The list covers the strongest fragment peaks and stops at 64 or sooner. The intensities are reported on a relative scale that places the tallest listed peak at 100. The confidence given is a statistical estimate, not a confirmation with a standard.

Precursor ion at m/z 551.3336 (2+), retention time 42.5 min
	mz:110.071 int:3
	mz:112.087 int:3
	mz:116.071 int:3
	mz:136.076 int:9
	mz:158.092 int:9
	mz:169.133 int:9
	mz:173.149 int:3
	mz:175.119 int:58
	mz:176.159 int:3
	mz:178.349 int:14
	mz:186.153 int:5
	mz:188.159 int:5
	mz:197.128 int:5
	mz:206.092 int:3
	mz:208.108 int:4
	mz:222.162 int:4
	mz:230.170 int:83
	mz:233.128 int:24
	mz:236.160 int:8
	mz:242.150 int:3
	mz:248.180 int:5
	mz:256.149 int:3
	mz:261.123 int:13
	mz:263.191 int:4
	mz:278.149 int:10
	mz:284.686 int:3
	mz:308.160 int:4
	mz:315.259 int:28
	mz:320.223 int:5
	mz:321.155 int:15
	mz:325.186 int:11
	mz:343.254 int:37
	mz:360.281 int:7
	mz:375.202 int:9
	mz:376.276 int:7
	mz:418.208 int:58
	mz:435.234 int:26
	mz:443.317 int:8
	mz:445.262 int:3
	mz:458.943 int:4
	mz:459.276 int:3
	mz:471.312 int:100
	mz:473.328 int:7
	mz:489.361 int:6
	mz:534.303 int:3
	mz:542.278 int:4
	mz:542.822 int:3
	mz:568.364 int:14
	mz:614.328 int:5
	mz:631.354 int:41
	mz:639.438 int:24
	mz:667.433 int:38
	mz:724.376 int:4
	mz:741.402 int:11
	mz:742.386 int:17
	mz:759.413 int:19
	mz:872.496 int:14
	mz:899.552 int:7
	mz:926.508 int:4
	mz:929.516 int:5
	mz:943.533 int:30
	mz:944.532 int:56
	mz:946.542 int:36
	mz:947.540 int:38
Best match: (+229.16)-IQPVPYR (almost certain)
Theoretical neutral mass: 1100.6545 Da
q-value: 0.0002
Neutral mass: 1100.653 Da
Identified fragments: 471.312 is b2, 230.170 is intact tag, 175.119 is y1, 418.208 is y3-NH3, 631.354 is y5, 667.433 is b4, 343.254 is b1, 315.259 is a1, 435.234 is y3, 233.128 is int(PY-CO), 639.438 is a4, 759.413 is y6, 742.386 is y6-NH3, 321.155 is y2-NH3, 568.364 is b3, 261.123 is int(PY), 325.186 is int(QPV), 158.092 is y1-NH3, 136.076 is imm Y, 169.133 is int(PV-CO), 443.317 is a2, 614.328 is y5-NH3, 197.128 is int(PV), 112.087 is imm R-NH3, 534.303 is y4, 542.822 is p-NH3++

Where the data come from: Species listed for the study: Homo sapiens and Mus musculus. Sample conditions: material: patient-derived xenograft tumor; clinical group: ER-positive breast cancer; fraction: 05. Protease: trypsin. For these measurements the instrument was LTQ Orbitrap and fragmentation was done by HCD.